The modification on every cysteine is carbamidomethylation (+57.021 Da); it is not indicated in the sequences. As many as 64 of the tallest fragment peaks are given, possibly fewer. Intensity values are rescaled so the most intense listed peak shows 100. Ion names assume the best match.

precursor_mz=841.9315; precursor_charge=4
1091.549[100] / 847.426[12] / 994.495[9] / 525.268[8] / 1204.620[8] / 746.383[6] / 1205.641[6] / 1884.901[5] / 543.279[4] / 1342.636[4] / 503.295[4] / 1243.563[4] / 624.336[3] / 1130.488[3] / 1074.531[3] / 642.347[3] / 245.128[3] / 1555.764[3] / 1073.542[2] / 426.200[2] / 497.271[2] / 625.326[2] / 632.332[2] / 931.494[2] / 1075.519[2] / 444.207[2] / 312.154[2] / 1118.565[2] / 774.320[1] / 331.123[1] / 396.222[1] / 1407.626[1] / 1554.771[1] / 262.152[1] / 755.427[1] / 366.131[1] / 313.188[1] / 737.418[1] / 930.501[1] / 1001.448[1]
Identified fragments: 262.15 y2 | 503.30 y4 | 632.33 y5 | 746.38 y6 | 847.43 y7 | 994.50 y8 | 1091.55 y9 | 1204.62 y10 | 444.21 b4 | 543.28 b5 | 642.35 b6 | 755.43 b7 | 1554.77 b14 | 1884.90 b17 | 245.13 y2-NH3 | 1073.54 y9-H2O | 1074.53 y9-NH3 | 1118.57 y19-H2O²⁺ | 312.15 b3-H2O | 426.20 b4-H2O | 525.27 b5-H2O | 624.34 b6-H2O | 625.33 b6-NH3 | 737.42 b7-H2O | 313.19 internal NVV | 331.12 internal QSD | 366.13 internal SDY
Shortlist:
- ESINVVIENIDKEAQSDYILPFTNEQLSR [0.99]
Mods: none
Elemental formula: C147H234N38O52
Theoretical neutral mass: 3363.6834 Da
Share of listed intensity explained: 86%
Backbone bonds with an ion: 14 of 28
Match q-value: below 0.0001
From protein: Dolichyl-diphosphooligosaccharide--protein glycosyltransferase subunit 1 (SMACR_05819, A0A8S8ZKJ2)
Position in protein: 70-98
Order not shown by the fragments: E1-N4, E8-A14, Q15-D17, Y18-I19, Q26-L27, S28-R29

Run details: Origin (species): Sordaria macrospora. Sample details: strain: R19027 (wild type); genotype: wild type; genome: PRJNA391581; material: mycelium; time: 7 days; medium: BMM liquid medium; method: trypsin digestion, pH 8. The protease here was trypsin.